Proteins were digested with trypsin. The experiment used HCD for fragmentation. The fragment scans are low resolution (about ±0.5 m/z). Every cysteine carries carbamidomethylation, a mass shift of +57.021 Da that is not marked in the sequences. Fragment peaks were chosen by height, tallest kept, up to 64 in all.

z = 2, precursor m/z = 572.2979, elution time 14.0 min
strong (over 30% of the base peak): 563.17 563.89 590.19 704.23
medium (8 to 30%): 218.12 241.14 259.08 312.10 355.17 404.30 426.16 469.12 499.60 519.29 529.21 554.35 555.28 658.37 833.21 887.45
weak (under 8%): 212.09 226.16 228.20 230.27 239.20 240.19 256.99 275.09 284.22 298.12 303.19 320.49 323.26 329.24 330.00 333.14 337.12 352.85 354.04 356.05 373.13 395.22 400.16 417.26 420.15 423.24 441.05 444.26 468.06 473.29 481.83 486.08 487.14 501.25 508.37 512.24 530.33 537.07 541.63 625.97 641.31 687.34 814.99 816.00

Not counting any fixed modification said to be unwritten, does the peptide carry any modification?
No, none.

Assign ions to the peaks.
y2 +RK	303.19
y3 +N	417.26
y5 +QL	658.37
y7 +ND	887.45
b2 +QQ	256.99
b4 +ND	486.08
y5-NH3	641.31
b2-H2O	239.20
b2-NH3	240.19
b3-NH3	354.04
b4-NH3	469.12
parent-H2O++	563.17

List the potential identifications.
QQNDQLNRK
Assignment confidence: 99%

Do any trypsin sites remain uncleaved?
Count: 1. Location: after R8.

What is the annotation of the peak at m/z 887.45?
For m/z 887.45, the assignment is y7: the last 7 residues (NDQLNRK), charge 1+.

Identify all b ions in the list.
b2 and b4.